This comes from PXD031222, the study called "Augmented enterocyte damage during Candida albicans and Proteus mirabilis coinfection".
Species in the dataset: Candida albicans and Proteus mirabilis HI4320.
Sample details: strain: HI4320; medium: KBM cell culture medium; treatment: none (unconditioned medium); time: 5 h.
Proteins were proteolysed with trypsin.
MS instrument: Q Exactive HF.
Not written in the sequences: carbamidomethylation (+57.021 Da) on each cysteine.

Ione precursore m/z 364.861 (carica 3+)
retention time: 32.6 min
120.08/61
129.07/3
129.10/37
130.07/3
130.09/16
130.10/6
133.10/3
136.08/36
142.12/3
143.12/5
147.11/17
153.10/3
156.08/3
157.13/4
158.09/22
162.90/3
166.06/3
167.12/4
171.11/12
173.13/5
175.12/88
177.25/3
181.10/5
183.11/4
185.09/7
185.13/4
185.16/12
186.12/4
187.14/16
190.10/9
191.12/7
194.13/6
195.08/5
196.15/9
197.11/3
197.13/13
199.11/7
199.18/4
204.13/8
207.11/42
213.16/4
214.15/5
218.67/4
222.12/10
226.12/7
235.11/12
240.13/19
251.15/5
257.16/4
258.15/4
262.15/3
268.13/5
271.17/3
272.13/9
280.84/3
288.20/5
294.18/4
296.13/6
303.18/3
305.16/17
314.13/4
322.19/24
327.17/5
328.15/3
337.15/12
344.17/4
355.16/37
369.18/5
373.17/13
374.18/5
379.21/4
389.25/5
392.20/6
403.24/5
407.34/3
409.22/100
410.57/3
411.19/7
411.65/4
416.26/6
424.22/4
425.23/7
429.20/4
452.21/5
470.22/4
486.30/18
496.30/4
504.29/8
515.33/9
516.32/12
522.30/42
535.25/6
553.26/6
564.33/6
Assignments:
  120.08 imm F
  158.09 y1-NH3
  171.11 internal PT-CO
  175.12 y1
  181.10 internal PT-H2O
  199.11 internal PT
  207.11 internal SF-CO
  235.11 internal SF
  240.13 b2-H2O
  258.15 b2
  296.13 internal DPT-H2O
  303.18 y5-H2O++
  305.16 y2-NH3
  314.13 internal DPT
  322.19 y2
  355.16 b3-H2O
  373.17 b3
  392.20 y3-NH3
  409.22 y3
  452.21 b4-H2O
  470.22 b4
  504.29 y4-H2O
  522.30 y4
  553.26 b5-H2O
ID: EKDPTLSFR (99%)
Modified residues: none
Molecular formula: C48H77N13O16
Bonds covered: 7 of 8
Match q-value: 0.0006
Taxon: Proteus mirabilis